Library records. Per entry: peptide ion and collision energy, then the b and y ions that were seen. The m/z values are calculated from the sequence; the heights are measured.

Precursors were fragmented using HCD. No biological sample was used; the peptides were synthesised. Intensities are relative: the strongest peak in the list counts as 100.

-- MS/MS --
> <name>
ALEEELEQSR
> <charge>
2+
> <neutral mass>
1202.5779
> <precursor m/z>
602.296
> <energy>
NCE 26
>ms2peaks
175.119 [7] <y1>
185.128 [74] <b2>
262.151 [22] <y2>
314.171 [23] <b3>
316.672 [1] <y5^2>
381.193 [2] <y6^2>
390.210 [36] <y3>
443.214 [15] <b4>
445.714 [1] <y7^2>
510.236 [12] <y8^2>
519.252 [69] <y4>
566.778 [9] <y9^2>
572.256 [16] <b5>
632.336 [63] <y5>
685.340 [8] <b6>
761.379 [66] <y6>
814.383 [3] <b7>
890.421 [96] <y7>
942.441 [3] <b8>
1019.464 [100] <y8>
1029.474 [1] <b9>

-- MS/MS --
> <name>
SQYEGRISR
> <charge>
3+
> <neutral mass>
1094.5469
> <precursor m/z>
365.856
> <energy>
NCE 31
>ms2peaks
175.119 [10] <y1>
216.098 [10] <b2>
262.151 [8] <y2>
266.172 [1] <y4^2>
294.682 [46] <y5^2>
359.204 [19] <y6^2>
375.235 [10] <y3>
417.709 [1] <b7^2>
440.735 [100] <y7^2>
504.765 [8] <y8^2>
588.358 [1] <y5>
717.400 [1] <y6>
834.410 [1] <b7>

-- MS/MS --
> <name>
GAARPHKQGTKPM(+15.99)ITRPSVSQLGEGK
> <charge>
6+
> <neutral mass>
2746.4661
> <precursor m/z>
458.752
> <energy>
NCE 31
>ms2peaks
129.066 [11] <b2>
147.113 [16] <y1>
195.603 [4] <y4^2>
200.103 [2] <b3>
204.134 [71] <y2>
252.145 [3] <y5^2>
316.174 [4] <y6^2>
333.177 [12] <y3>
356.204 [7] <b4>
359.709 [29] <b7^2>
378.216 [2] <b11^3>
390.198 [100] <y4>
423.738 [8] <b8^2>
497.273 [5] <b14^3>
502.773 [5] <b10^2>
503.282 [17] <y5>
566.820 [15] <b11^2>
579.317 [11] <y11^2>
590.316 [19] <b6>
644.351 [5] <b18^3>
677.362 [14] <y19^3>
677.374 [14] <b19^3>
706.385 [32] <b20^3>
718.373 [3] <y7>

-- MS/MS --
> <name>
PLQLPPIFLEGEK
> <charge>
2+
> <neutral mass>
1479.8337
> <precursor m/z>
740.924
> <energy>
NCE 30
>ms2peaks
147.113 [1] <y1>
211.144 [12] <b2>
333.177 [2] <y3>
339.203 [62] <b3>
452.287 [13] <b4>
462.219 [2] <y4>
466.758 [1] <y8^2>
515.284 [14] <y9^2>
549.340 [2] <b5>
575.304 [3] <y5>
722.372 [5] <y6>
759.476 [1] <b7>
835.456 [1] <y7>
906.545 [1] <b8>
932.509 [11] <y8>
1029.562 [100] <y9>
1142.646 [13] <y10>
1270.704 [4] <y11>
1383.788 [2] <y12>

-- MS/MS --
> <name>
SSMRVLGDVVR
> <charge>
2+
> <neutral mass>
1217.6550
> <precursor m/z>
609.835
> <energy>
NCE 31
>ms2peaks
175.119 [55] <y1>
373.256 [75] <y3>
462.213 [9] <b4>
488.283 [4] <y4>
545.304 [21] <y5>
658.388 [23] <y6>
757.457 [27] <y7>
846.414 [100] <b8>
945.482 [27] <b9>
1044.551 [30] <b10>

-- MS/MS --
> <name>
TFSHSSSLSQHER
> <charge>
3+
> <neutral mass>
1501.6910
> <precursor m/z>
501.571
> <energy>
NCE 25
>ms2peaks
175.119 [9] <y1>
249.123 [15] <b2>
304.162 [6] <y2>
328.659 [12] <y5^2>
336.155 [2] <b3>
424.201 [3] <b8^2>
441.220 [13] <y3>
472.233 [7] <y8^2>
473.214 [2] <b4>
515.749 [17] <y9^2>
569.279 [8] <y4>
584.279 [20] <y10^2>
627.795 [100] <y11^2>
656.311 [16] <y5>
664.797 [2] <b12^2>
701.329 [8] <y12^2>
734.310 [6] <b7>
847.394 [2] <b8>
934.427 [2] <b9>
943.459 [2] <y8>
1030.491 [5] <y9>

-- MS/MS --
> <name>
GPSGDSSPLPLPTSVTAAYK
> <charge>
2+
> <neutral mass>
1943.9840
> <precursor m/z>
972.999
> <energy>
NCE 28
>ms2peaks
147.113 [8] <y1>
155.081 [2] <b2>
242.114 [4] <b3>
299.135 [3] <b4>
310.176 [21] <y2>
381.213 [13] <y3>
414.162 [31] <b5>
452.250 [10] <y4>
501.194 [10] <b6>
553.298 [18] <y5>
574.322 [3] <y11^2>
588.226 [33] <b7>
652.366 [4] <y6>
679.390 [7] <y13^2>
722.906 [1] <y14^2>
739.398 [7] <y7>
798.363 [43] <b9>
840.446 [3] <y8>
852.446 [2] <y17^2>
895.416 [3] <b10>
895.962 [2] <y18^2>
937.499 [71] <y9>
944.489 [6] <y19^2>
1008.500 [38] <b11>
1050.583 [7] <y10>
1147.636 [100] <y11>
1206.600 [4] <b13>
1260.720 [5] <y12>
1357.773 [84] <y13>
1392.701 [2] <b15>
1444.805 [13] <y14>
1493.748 [2] <b16>
1531.837 [9] <y15>
1564.785 [2] <b17>
1635.822 [4] <b18>